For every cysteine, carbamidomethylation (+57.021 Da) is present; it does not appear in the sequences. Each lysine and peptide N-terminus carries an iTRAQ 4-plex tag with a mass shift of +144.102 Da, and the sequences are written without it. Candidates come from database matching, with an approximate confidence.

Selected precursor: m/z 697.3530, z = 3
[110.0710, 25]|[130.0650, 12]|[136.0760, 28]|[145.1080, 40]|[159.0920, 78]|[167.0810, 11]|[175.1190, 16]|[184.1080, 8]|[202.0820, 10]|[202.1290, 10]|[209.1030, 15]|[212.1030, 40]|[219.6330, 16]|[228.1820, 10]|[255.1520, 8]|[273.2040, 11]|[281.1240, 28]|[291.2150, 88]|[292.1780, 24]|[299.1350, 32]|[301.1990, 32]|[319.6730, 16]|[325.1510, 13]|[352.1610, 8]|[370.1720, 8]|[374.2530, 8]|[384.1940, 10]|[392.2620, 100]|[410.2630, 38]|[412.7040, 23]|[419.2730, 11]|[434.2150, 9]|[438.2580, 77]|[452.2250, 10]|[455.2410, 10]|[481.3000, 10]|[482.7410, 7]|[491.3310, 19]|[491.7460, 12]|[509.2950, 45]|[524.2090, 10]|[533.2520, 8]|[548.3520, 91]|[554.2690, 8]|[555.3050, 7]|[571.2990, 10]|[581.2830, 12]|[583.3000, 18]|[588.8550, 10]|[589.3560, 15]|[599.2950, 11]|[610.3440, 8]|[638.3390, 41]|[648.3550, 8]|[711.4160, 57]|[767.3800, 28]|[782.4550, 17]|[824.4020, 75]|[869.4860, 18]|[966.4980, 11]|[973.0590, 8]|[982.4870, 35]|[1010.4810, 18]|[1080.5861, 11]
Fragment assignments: 110.0710 [H immonium]; 136.0760 [Y immonium]; 145.1080 [whole tag]; 159.0920 [W immonium]; 184.1080 [int(PN-CO)]; 202.0820 [int(NS)]; 202.1290 [b(1)]; 209.1030 [int(HA)]; 212.1030 [int(PN)]; 219.6330 [b(3)++]; 255.1520 [b(4)++]; 273.2040 [a(2)]; 281.1240 [int(PNS-H2O)]; 291.2150 [y(1)]; 299.1350 [int(PNS)]; 301.1990 [b(2)]; 319.6730 [b(5)++]; 370.1720 [int(PNSA)]; 374.2530 [y(2)-H2O]; 384.1940 [b(6)++]; 392.2620 [y(2)]; 410.2630 [a(3)]; 412.7040 [b(7)++]; 438.2580 [b(3)]; 481.3000 [a(4)]; 491.3310 [y(3)]; 509.2950 [b(4)]; 548.3520 [y(4)]; 554.2690 [b(9)++]; 610.3440 [a(5)]; 638.3390 [b(5)]; 711.4160 [y(5)]; 767.3800 [b(6)]; 782.4550 [y(6)]; 824.4020 [b(7)]; 869.4860 [y(7)]; 966.4980 [y(8)-NH3]; 982.4870 [a(8)]; 1010.4810 [b(8)]; 1080.5861 [y(9)]
Best match: GVHAEEGWPNSAYGVTK, near certain, 99%
Calculated monoisotopic mass: 2089.0472 Da | Precursor error: -4.8 ppm | Explained intensity: 82% | Cleavages seen: 16 of 16 | Protein match: Carbonyl reductase [NADPH] 1 (Cbr1, P48758) | Residues: 182-198 | Protein's organism: Mus musculus | Residues the ladder does not order: none

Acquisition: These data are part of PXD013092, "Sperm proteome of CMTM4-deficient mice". The sample is from Mus musculus. Digestion protease: trypsin. Spectra were acquired on Q Exactive.